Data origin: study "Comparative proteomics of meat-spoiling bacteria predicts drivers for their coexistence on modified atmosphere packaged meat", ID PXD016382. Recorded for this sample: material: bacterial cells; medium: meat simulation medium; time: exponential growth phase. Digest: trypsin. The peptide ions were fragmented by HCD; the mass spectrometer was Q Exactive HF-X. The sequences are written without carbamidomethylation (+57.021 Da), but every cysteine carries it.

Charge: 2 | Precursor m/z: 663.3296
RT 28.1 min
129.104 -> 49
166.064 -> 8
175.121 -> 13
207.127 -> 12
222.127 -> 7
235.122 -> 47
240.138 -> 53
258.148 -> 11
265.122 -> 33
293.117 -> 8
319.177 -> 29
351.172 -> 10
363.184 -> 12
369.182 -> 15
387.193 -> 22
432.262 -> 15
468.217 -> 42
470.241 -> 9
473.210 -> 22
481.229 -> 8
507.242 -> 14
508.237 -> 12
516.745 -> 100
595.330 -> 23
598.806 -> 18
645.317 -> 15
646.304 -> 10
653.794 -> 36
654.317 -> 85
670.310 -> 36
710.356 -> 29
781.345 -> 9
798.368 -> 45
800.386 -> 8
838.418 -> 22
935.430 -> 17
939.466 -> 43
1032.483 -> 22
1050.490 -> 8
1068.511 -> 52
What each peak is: 175.12 [y1]; 319.18 [y3]; 432.26 [y4]; 595.33 [y5]; 710.36 [y6]; 838.42 [y7]; 939.47 [y8]; 470.24 [y8++]; 1068.51 [y9]; 598.81 [y10++]; 258.15 [b2]; 387.19 [b3]; 1050.49 [y9-H2O]; 240.14 [b2-H2O]; 369.18 [b3-H2O]
Best match: EKETQDYISGR
Match probability: 99%
Monoisotopic mass: 1324.6259 Da
Error: +14.1 ppm
Matched intensity: 35%
Backbone bonds with an ion: 9 of 10
Source protein: Phosphate ABC transporter (ATP-binding protein) (pstB, A0A1D2K0S1)
Observed mass: 1324.645 Da
Residues whose order the peaks leave open: S9-G10